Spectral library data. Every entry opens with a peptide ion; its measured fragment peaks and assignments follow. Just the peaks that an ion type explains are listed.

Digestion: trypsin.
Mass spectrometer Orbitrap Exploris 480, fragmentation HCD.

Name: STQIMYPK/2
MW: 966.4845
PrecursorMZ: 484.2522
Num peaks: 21
101.072 420 immonium Q
101.108 76 immonium K
104.054 97 immonium M
129.103 907 y1-H2O
130.087 69 y1-NH3
136.076 901 immonium Y
147.114 176 y1
161.093 397 a2
171.077 213 b2-H2O
189.088 237 b2
226.156 128 y2-H2O
244.167 999 y2
299.137 168 b3-H2O
317.147 84 b3
407.232 342 y3
430.232 48 b4
475.247 85 p-H2O++
536.260 52 QIMY internal
538.271 329 y4
651.358 436 y5
762.392 269 y6-NH3
Certainty: 99%